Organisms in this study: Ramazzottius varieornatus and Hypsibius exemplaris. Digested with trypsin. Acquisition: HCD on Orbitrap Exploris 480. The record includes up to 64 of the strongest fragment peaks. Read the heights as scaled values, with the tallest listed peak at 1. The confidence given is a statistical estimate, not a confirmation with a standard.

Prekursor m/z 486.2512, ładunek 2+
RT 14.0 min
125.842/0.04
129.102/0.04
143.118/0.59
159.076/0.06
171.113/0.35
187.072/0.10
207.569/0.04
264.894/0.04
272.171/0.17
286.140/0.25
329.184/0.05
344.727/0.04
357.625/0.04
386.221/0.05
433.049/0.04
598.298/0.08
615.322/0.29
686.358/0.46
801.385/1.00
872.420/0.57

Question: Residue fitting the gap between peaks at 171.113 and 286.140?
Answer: The observed gap, 115.027, agrees with the residue mass of aspartate (D), 115.027.

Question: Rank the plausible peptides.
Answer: VADAQTNPR (confidence 99%)

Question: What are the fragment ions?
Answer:
a2 143.12
AD-CO internal 159.08
b2 171.11
AD internal 187.07
y2 272.17
b3 286.14
y5-NH3 598.30
y5 615.32
y6 686.36
y7 801.39
y8 872.42

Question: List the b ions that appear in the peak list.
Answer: b2 and b3.